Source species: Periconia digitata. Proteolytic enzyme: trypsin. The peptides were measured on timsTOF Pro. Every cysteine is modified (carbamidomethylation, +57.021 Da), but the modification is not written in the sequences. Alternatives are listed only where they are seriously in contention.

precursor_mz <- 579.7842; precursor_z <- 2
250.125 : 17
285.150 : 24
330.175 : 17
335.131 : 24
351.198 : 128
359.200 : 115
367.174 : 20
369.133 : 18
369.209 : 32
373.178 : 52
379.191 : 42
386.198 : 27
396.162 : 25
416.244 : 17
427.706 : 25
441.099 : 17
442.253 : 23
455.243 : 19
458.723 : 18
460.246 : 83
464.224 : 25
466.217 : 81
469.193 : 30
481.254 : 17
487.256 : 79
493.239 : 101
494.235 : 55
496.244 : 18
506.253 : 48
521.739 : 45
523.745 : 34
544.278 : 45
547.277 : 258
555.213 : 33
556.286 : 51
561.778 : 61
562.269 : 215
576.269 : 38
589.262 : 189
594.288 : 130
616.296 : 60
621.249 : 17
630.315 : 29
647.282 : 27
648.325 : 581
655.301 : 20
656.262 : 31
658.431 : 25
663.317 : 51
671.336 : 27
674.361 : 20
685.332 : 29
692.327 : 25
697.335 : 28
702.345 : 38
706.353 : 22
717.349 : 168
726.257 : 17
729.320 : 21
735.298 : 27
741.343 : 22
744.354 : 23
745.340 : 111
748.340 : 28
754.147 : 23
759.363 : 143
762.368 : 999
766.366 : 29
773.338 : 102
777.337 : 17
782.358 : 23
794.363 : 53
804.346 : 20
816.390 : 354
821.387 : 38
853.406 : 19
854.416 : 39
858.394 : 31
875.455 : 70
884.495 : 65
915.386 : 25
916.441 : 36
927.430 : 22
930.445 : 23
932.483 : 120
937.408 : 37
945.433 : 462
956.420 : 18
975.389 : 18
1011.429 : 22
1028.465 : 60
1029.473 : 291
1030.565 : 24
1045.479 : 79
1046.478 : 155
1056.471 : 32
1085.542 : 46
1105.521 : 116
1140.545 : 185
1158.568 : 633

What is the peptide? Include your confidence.
EPGINTSTPSR
Probability: 0.99

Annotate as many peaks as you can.
m/z 359.200: y3
m/z 373.178: y7-17^2+
m/z 379.191: b4-18
m/z 386.198: internal-GINT
m/z 460.246: y4
m/z 493.239: b5-18
m/z 506.253: y10-18^2+
m/z 547.277: y5
m/z 594.288: b6-18
m/z 630.315: y6-18
m/z 648.325: y6
m/z 744.354: y7-18
m/z 745.340: y7-17
m/z 762.368: y7
m/z 782.358: b8-18
m/z 875.455: y8
m/z 932.483: y9
m/z 1158.568: parent

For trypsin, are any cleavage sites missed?
No, none.

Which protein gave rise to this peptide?
Iron-sulfur assembly protein 1 (PDIGIT_LOCUS12706, A0A9W4XSZ8), residues 84 to 94.

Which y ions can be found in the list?
y3, y4, y5, y6, y7, y8 and y9.

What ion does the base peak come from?
Identity of m/z 762.368: y7 - the last 7 residues (NTSTPSR), charge 1+.